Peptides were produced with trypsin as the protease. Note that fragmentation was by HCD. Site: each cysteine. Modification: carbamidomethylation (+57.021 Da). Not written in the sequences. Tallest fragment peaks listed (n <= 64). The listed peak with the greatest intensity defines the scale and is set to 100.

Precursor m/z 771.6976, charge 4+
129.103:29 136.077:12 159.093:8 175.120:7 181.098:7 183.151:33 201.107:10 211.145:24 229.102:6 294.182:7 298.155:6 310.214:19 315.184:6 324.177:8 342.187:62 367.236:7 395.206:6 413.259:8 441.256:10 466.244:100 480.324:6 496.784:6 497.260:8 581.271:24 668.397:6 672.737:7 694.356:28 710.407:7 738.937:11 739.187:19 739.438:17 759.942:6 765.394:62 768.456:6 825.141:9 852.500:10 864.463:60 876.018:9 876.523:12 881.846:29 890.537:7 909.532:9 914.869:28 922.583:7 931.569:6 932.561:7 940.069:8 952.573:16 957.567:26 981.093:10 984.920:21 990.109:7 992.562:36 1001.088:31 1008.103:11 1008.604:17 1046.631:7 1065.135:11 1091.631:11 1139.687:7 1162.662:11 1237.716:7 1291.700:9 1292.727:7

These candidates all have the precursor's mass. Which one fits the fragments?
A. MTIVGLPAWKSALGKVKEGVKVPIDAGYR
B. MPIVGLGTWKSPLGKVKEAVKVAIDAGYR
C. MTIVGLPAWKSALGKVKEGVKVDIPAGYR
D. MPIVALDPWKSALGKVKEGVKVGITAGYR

MPIVGLGTWKSPLGKVKEAVKVAIDAGYR, option B. Per candidate, the matched b and y ions number 6 for A, 25 for B, 4 for C and 11 for D.

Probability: 0.99
Peaks accounted for: 136.077 (imm Y) | 159.093 (imm W) | 175.120 (y1) | 183.151 (int. PI-CO) | 201.107 (a2) | 211.145 (int. PI) | 229.102 (b2) | 310.214 (int. PIV) | 315.184 (int. WK) | 324.177 (b3-H2O) | 342.187 (b3) | 367.236 (int. PIVG) | 395.206 (y3) | 413.259 (a4) | 441.256 (b4) | 466.244 (y4) | 480.324 (int. PIVGL) | 496.784 (y9++) | 581.271 (y5) | 694.356 (y6) | 710.407 (y13++) | 738.937 (y28++++) | 739.187 (y28++++ iso1) | 739.438 (y28++++ iso2) | 759.942 (y14++) | 765.394 (y7) | 825.141 (y23+++) | 852.500 (y16++) | 864.463 (y8) | 881.846 (y25+++) | 914.869 (y26+++) | 957.567 (y18++) | 984.920 (y28+++) | 992.562 (y9) | 1001.088 (y19++) | 1065.135 (y20++) | 1091.631 (y10) | 1162.662 (y11) | 1291.700 (y12)